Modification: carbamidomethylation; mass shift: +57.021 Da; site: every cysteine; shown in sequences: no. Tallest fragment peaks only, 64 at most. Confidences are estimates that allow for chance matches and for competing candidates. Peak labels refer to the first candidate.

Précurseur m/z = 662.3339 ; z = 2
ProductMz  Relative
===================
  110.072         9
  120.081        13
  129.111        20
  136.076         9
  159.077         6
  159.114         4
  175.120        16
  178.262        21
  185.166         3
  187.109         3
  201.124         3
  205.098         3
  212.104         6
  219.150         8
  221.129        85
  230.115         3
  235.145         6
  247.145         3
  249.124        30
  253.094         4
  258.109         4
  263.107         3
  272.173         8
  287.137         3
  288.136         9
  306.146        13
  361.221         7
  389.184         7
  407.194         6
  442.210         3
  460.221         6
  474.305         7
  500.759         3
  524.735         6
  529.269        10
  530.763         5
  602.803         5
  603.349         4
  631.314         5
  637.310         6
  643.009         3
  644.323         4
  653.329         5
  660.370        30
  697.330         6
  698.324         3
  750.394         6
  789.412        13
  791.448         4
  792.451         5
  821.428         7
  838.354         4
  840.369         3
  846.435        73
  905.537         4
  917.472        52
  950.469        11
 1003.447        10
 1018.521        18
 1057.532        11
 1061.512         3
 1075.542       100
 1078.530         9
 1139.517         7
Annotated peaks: 175.120 is y1 +R, 361.221 is y3 +SV, 474.305 is y4 +L, 603.349 is y5 +E, 660.370 is y6 +G, 789.412 is y7 +E, 846.435 is y8 +G, 917.472 is y9 +A, 1018.521 is y10 +T, 1075.542 is y11 +G, 249.124 is b2 +TF, 306.146 is b3 +G, 407.194 is b4 +T, 500.759 is y10-H2O++, 1057.532 is y11-H2O, 529.269 is y11-H2O++, 602.803 is y12-H2O++, 288.136 is b3-H2O, 389.184 is b4-H2O, 460.221 is b5-H2O, 221.129 is a2, 653.329 is prec-H2O++, 159.077 is int GT, 159.114 is int SV-CO, 187.109 is int SV, 201.124 is int LS, 205.098 is int FG, 212.104 is int GTA-H2O, 230.115 is int GTA, 258.109 is int AGE, 287.137 is int GTAG, 120.081 is imm F
Match: TFGTAGEGELSVR
Estimated confidence: almost certain
Molecular formula: C56H90N16O21
Monoisotopic mass: 1322.6466 Da
Mass error: +5.0 ppm
Share of listed intensity explained: 73%
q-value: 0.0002
Source protein: Ribonuclease 3 (rnc, Q2KAE3)
Organism: Rhizobium etli
Neutral mass: 1322.653 Da
Order not fixed by the main ion series: T1-F2, S11-V12

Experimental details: organism=Rhizobium etli CFN 42. Sample details: strain: CFN42; material: bacteroids from root nodules; setting: symbiosis with Phaseolus vulgaris; time: 18 days post-inoculation. Protein cleavage by trypsin. MS instrument: LTQ | fragmentation: HCD.